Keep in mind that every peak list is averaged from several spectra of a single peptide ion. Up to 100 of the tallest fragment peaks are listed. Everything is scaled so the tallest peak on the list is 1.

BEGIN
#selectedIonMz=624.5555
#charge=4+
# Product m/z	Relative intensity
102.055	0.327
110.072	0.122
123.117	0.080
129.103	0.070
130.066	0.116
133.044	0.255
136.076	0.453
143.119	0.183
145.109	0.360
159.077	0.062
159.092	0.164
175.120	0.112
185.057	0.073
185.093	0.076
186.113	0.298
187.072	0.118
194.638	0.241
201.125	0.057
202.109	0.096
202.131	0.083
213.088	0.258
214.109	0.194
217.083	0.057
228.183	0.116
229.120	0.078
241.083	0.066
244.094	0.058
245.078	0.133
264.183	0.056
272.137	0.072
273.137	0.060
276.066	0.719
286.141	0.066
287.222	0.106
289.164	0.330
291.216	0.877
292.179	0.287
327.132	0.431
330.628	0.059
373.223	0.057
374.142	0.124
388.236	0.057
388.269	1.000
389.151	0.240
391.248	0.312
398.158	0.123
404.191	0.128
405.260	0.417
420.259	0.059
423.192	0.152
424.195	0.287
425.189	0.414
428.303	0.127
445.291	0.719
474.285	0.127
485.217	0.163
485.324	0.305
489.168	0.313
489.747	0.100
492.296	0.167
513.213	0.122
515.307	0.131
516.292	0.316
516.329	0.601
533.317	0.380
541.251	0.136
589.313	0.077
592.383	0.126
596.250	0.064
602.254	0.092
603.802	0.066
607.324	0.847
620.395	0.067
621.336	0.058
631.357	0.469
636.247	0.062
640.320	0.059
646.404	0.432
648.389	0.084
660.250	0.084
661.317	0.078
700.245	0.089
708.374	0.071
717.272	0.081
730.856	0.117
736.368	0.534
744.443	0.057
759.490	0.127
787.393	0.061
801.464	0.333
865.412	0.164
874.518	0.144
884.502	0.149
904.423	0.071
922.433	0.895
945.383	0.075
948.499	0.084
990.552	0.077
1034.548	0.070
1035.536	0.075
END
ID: (+144.10)-FVTDEEGIPDNWM(+15.99)GLDAGPK(+144.10) (confidence 0.80); alternatively (+144.10)-FVTDEEGIPDNW(+15.99)MGLDAGPK(+144.10) (confidence 0.20)
Too few site-determining ions to place the modification firmly.
Protein's organism: Plasmodium falciparum
Fragment assignments (best match): [(388.27, "y2+"), (922.43, "b7+"), (291.22, "y1+"), (607.32, "b4+"), (445.29, "y3+"), (516.33, "y4+"), (736.37, "b5+"), (631.36, "y5+"), (327.13, "internal-PDN"), (145.11, "whole tag"), (801.46, "y7+"), (102.06, "Imm-E"), (391.25, "b2+"), (292.18, "b1+"), (213.09, "internal-PD"), (194.64, "y2++"), (492.30, "b3+"), (159.09, "Imm-W"), (865.41, "b6+"), (884.50, "y8-CH4SO+"), (245.08, "internal-DE"), (474.29, "b3-H2O+"), (513.21, "internal-PDNW"), (187.07, "internal-EG"), (730.86, "y12++"), (948.50, "y8+"), (660.25, "internal-PDNWM(+15.99)"), (717.27, "internal-PDNWM(+15.99)G"), (229.12, "internal-LD"), (589.31, "b4-H2O+"), (185.09, "internal-PD-CO"), (904.42, "b7-H2O+"), (708.37, "a5+"), (286.14, "internal-GLD"), (159.08, "internal-EG-CO"), (787.39, "y13++"), (244.09, "internal-DAG"), (744.44, "y6+"), (217.08, "internal-TD"), (201.13, "internal-VT"), (264.18, "a1+")]

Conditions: The sample comes from Plasmodium falciparum. Spectra were acquired by HCD fragmentation.